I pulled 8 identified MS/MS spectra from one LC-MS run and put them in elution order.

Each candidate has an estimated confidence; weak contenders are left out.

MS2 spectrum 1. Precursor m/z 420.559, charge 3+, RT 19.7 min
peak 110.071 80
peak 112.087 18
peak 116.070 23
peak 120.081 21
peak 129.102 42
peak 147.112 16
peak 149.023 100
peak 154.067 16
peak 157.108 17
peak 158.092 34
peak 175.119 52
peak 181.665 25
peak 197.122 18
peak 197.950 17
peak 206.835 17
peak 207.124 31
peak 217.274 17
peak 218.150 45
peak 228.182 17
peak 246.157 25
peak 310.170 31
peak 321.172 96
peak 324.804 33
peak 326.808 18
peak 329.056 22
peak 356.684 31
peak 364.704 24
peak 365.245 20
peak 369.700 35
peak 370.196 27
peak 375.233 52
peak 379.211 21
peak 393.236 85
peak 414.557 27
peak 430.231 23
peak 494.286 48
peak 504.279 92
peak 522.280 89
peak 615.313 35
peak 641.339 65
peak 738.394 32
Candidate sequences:
1. RVHEPHETVR [confident, 99%]
Modified residues: none | Bond coverage: 6 of 9 | Species: Mycobacterium tuberculosis | Observed mass: 1258.655 Da
Fragment annotation: imm(H) 110.071 | imm(R-NH3) 112.087 | b2-NH3++ 120.081 | y1-H2O+ 157.108 | y1-NH3+ 158.092 | y1+ 175.119 | b3++ 197.122 | a2+ 228.182 | b5++ 310.170 | y5++ 321.172 | a3+ 365.245 | y6++ 369.700 | y3+ 375.233 | b3+ 393.236 | precursor-H2O+++ 414.557 | a4+ 494.286 | y4+ 504.279 | b4+ 522.280 | y5+ 641.339 | y6+ 738.394

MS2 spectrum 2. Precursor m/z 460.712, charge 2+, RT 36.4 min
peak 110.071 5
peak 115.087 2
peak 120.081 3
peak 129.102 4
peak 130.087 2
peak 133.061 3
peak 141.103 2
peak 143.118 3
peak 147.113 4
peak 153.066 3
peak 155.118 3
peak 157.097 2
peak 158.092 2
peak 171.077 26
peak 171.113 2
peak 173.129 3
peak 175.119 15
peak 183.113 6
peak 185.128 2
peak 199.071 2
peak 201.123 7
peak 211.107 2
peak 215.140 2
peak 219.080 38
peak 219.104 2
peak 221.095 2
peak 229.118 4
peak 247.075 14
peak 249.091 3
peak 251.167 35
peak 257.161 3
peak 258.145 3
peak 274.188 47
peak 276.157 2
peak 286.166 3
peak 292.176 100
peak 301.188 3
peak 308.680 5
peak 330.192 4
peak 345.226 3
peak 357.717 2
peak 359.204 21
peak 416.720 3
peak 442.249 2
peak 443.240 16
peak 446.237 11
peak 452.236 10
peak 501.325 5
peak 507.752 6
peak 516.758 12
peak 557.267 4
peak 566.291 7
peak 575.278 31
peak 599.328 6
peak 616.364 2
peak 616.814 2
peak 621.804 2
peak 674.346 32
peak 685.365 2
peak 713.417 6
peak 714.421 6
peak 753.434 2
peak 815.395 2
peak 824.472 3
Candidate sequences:
1. DMVEGDVR [confident, 99%]
Modified residues: none | Bond coverage: 5 of 7 | Species: Mycobacterium tuberculosis | Observed mass: 919.409 Da
Fragment annotation: y1-NH3+ 158.092 | y1+ 175.119 | a2+ 219.080 | b2+ 247.075 | y2-NH3+ 257.161 | y2+ 274.188 | y4+ 446.237 | y5-H2O+ 557.267 | y5+ 575.278 | y6+ 674.346

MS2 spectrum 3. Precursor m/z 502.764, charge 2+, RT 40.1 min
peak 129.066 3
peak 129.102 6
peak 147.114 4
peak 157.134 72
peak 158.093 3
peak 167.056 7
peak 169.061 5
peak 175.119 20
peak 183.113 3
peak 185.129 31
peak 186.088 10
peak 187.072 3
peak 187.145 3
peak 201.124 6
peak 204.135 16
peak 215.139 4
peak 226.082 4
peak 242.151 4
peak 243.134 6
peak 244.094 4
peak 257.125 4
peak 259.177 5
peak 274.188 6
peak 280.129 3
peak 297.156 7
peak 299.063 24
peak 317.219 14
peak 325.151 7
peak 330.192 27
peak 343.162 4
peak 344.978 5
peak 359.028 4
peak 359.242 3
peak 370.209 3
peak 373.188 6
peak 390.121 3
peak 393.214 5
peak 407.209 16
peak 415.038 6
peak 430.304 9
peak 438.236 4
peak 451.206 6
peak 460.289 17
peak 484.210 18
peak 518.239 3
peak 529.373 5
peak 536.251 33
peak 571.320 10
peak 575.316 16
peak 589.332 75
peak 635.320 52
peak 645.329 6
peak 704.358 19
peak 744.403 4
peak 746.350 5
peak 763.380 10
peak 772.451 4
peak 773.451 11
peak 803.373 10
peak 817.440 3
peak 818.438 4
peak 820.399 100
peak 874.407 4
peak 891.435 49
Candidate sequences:
1. LAGQVETMR [confident, 99%]
Modified residues: none | Bond coverage: 7 of 8 | Species: Mycobacterium tuberculosis | Observed mass: 1003.513 Da
Fragment annotation: AG internal 129.066 | a2+ 157.134 | y1-NH3+ 158.093 | y1+ 175.119 | b2+ 185.129 | GQ internal 186.088 | b3+ 242.151 | AGQ internal 257.125 | b4+ 370.209 | y6-H2O++ 373.188 | y3+ 407.209 | y4-H2O+ 518.239 | y4+ 536.251 | y5+ 635.320 | y6-NH3+ 746.350 | y6+ 763.380 | y7-NH3+ 803.373 | y7+ 820.399 | y8-NH3+ 874.407 | y8+ 891.435

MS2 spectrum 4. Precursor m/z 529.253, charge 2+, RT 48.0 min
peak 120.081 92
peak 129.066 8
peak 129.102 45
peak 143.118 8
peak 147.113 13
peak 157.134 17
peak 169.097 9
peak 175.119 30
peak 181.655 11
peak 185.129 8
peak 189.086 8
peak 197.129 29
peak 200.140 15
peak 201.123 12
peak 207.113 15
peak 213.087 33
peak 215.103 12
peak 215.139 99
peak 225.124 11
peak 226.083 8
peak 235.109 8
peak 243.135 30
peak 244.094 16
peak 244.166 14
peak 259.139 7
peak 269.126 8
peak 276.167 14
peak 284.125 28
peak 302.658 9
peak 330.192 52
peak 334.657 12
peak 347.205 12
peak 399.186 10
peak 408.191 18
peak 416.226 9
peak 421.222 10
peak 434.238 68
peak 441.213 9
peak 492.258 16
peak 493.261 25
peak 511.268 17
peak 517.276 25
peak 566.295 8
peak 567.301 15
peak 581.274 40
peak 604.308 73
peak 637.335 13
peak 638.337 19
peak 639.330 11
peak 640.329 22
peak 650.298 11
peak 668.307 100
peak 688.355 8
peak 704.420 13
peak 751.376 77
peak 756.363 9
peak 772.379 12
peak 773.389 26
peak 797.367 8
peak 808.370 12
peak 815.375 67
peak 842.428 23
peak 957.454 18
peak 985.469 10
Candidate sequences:
1. ELFSM[+15.9949]SATR [confident, 99%]
Modified residues: oxidation on M5 | Bond coverage: 7 of 8 | Species: Mycobacterium tuberculosis | Observed mass: 1056.491 Da
Fragment annotation: imm(F) 120.081 | y1+ 175.119 | FS-CO internal 207.113 | a2+ 215.139 | b2-H2O+ 225.124 | FS internal 235.109 | b2+ 243.135 | y2-NH3+ 259.139 | y2+ 276.167 | y6-CH4SO++ 302.658 | y6++ 334.657 | y3+ 347.205 | y7-H2O++ 399.186 | y7++ 408.191 | y4-H2O+ 416.226 | y4+ 434.238 | y5-CH4SO+ 517.276 | y5+ 581.274 | y6-CH4SO+ 604.308 | y6-H2O+ 650.298 | y6+ 668.307 | y7-CH4SO+ 751.376 | y7-H2O+ 797.367 | y7+ 815.375

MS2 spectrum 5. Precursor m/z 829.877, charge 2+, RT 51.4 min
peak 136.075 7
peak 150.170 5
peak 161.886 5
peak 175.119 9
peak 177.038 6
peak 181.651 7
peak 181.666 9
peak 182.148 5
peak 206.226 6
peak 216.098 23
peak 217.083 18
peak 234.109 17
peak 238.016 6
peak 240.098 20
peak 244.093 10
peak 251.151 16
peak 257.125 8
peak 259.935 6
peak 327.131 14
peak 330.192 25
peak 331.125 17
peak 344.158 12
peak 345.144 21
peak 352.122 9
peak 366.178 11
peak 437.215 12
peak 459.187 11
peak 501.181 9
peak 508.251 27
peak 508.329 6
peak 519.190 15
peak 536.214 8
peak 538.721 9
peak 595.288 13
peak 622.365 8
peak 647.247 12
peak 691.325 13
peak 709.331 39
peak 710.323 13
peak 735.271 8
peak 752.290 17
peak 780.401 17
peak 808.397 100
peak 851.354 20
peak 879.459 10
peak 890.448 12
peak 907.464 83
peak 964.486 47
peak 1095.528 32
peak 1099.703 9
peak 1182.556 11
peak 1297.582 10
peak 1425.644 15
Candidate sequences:
1. LHDAASNVVGMSDQQS [confident, 99%]
Modified residues: none | Bond coverage: 13 of 15 | Species: Mycobacterium tuberculosis | Observed mass: 1657.739 Da
Fragment annotation: y2-H2O+ 216.098 | y2-NH3+ 217.083 | y2+ 234.109 | DQ internal 244.093 | b2+ 251.151 | QQ internal 257.125 | SDQ internal 331.125 | y3-H2O+ 344.158 | y3-NH3+ 345.144 | b3+ 366.178 | b4+ 437.215 | y4-H2O+ 459.187 | b5+ 508.251 | b6+ 595.288 | b7+ 709.331 | y7+ 752.290 | a8+ 780.401 | b8+ 808.397 | y8+ 851.354 | b9+ 907.464 | b10+ 964.486 | b11+ 1095.528 | b12+ 1182.556 | b13+ 1297.582 | b14+ 1425.644

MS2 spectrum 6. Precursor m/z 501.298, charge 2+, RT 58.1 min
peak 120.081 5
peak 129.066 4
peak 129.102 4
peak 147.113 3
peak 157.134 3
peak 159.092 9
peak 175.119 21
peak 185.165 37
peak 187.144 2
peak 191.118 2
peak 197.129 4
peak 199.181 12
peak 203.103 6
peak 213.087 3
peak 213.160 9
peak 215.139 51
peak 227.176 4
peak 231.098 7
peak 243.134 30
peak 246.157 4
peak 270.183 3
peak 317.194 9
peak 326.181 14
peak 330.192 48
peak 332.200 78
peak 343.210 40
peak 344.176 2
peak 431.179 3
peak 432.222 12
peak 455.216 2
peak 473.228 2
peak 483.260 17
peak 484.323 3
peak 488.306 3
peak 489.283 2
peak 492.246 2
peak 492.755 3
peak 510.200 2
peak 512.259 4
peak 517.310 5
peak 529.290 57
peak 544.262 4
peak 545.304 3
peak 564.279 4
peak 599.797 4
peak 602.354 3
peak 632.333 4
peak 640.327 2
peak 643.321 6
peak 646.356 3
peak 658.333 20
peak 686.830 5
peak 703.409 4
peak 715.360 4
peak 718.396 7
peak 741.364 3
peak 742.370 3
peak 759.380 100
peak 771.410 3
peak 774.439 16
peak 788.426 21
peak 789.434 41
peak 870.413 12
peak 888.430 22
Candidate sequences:
1. IVATEELVK [fairly confident, 90%]
Modified residues: none | Bond coverage: 5 of 8 | Species: Mycobacterium tuberculosis | Observed mass: 1000.581 Da
Fragment annotation: y1-H2O+ 129.102 | y1+ 147.113 | a2+ 185.165 | b2+ 213.160 | y4+ 488.306 | b6+ 643.321 | y6+ 718.396 | y7-H2O+ 771.410 | y7+ 789.434
Apparently also in the isolation window: LETEWPAR (2+), giving y1+ 175.119 | b2+ 243.134 | y2+ 246.157 | y3+ 343.210 | y4+ 529.290 | y5+ 658.333 | y6+ 759.380

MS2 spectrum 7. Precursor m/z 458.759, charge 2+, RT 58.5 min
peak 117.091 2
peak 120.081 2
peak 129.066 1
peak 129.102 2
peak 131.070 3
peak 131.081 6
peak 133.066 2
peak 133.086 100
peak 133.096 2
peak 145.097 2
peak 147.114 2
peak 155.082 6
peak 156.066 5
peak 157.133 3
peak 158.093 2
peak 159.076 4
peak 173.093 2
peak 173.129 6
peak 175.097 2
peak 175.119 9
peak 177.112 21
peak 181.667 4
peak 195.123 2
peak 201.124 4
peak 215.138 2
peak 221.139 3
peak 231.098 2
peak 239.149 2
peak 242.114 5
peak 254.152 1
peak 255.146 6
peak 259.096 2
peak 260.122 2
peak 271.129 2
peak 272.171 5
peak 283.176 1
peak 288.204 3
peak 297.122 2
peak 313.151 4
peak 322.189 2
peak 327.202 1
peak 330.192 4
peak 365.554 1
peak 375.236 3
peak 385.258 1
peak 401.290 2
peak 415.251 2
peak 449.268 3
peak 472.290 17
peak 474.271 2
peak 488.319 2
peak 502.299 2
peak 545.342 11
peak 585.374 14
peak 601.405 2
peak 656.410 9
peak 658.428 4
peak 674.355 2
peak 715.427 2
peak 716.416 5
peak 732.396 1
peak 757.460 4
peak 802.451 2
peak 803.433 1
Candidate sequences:
1. EEIGLTVR [fairly confident, 90%]
Modified residues: none | Bond coverage: 5 of 7 | Species: Mycobacterium tuberculosis | Observed mass: 915.503 Da
Fragment annotation: y1-NH3+ 158.093 | y1+ 175.119 | a2+ 231.098 | b2+ 259.096 | y3+ 375.236 | y4+ 488.319 | y5+ 545.342 | y6+ 658.428
Apparently also in the isolation window: SATAISIPR (2+), giving b2+ 159.076 | y2+ 272.171 | y3+ 385.258 | y4+ 472.290 | y5+ 585.374 | y6+ 656.410 | y7+ 757.460

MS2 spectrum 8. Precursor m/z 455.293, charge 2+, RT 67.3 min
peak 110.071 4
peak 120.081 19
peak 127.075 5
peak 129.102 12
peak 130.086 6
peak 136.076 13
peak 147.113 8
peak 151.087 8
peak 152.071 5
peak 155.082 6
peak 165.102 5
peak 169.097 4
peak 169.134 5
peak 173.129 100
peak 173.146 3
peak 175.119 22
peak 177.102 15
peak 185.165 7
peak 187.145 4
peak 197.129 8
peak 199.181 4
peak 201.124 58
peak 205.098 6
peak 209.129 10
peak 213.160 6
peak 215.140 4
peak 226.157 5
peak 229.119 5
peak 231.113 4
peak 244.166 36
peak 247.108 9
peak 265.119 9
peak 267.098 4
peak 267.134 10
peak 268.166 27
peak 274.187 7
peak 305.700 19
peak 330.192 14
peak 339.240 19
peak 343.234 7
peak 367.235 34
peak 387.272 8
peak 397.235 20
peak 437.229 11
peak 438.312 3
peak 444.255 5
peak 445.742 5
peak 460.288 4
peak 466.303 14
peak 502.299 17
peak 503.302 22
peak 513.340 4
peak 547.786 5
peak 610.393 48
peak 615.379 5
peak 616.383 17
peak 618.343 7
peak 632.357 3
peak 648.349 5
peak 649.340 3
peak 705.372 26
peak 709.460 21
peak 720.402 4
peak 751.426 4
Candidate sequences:
1. TVVPGIVPK [confident, 99%]
Modified residues: none | Bond coverage: 6 of 8 | Species: Mycobacterium tuberculosis | Observed mass: 908.571 Da
Fragment annotation: y1-H2O+ 129.102 | y1-NH3+ 130.086 | y1+ 147.113 | a2+ 173.129 | b2+ 201.124 | y2-H2O+ 226.157 | y2+ 244.166 | PGI internal 268.166 | y6++ 305.700 | y3+ 343.234 | VPGI internal 367.235 | y5+ 513.340 | y6+ 610.393 | y7+ 709.460

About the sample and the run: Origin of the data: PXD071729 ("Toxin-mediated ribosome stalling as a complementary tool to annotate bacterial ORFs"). organism=Mycobacterium tuberculosis H37Rv. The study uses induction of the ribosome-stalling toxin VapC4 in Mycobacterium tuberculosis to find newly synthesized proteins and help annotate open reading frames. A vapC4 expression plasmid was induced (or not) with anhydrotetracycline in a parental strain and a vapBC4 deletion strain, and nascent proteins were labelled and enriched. The peptides come from proteins digested with trypsin. Source instrument: Orbitrap Eclipse.